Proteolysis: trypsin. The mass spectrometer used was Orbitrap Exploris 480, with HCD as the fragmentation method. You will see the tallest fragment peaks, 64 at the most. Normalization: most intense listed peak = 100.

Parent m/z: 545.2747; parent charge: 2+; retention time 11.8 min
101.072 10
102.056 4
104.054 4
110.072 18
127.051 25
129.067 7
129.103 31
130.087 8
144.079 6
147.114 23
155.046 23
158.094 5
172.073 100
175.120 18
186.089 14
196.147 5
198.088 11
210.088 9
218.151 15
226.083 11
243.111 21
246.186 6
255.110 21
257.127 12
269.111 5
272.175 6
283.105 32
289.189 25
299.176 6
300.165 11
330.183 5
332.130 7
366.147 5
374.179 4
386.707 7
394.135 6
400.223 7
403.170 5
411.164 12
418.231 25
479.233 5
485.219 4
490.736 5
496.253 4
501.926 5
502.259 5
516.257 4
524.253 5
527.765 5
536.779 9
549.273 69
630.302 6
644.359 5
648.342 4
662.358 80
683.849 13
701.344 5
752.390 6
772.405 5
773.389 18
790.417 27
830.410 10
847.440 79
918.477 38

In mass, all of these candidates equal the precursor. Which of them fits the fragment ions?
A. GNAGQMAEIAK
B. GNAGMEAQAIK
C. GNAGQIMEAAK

Final answer: C, GNAGQIMEAAK. Totals of matched b and y ions: 8 for A, 6 for B and 11 for C.

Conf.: near certain, 99%
Ion assignments: 101.072 (immonium Q); 102.056 (immonium E); 104.054 (immonium M); 129.067 (AG internal); 129.103 (y1-H2O); 130.087 (y1-NH3); 144.079 (a2); 147.114 (y1); 155.046 (b2-NH3); 158.094 (NA-CO internal); 172.073 (b2); 186.089 (NA internal); 218.151 (y2); 226.083 (b3-NH3); 243.111 (b3); 257.127 (AGQ internal); 283.105 (b4-NH3); 289.189 (y3); 299.176 (GQI internal); 332.130 (MEA internal); 374.179 (IME internal); 386.707 (y7-H2O^2); 400.223 (y4-H2O); 411.164 (b5-NH3); 418.231 (y4); 524.253 (b6-NH3); 549.273 (y5); 662.358 (y6); 772.405 (y7-H2O); 773.389 (y7-NH3); 790.417 (y7); 830.410 (y8-NH3); 847.440 (y8); 918.477 (y9)